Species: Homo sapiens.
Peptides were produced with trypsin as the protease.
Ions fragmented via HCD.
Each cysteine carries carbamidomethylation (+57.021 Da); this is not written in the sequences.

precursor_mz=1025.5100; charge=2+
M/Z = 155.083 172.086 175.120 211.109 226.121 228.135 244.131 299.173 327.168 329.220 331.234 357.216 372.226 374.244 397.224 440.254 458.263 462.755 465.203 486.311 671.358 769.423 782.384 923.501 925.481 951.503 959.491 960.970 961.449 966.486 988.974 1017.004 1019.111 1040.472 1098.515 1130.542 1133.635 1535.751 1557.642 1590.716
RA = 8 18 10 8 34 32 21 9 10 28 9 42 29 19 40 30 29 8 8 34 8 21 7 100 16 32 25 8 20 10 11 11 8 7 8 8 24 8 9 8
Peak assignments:
y(1) +R 175.120
y(4) +PTL 486.311
y(7) +PGE 769.423
y(9) +PG 923.501
y(11) +PL 1133.635
b(3) +ATA 244.131
b(4) +L 357.216
b(5) +T 458.263
y(3)-NH3 372.226
b(2)-H2O 155.083
b(3)-H2O 226.121
b(5)-H2O 440.254
a(4) 329.220
prec-NH3++ 1017.004
Peptide call: ATALTPDSCPLPGPGEPTLR (fairly confident)
Modifications: only the fixed ones | Mass error: -7.1 ppm | Intensity explained: 54% | Source protein: SHC-transforming protein 4 (SHC4, Q6S5L8) | Residues: 155-174 | Species: Homo sapiens | Neutral mass: 2049.005 Da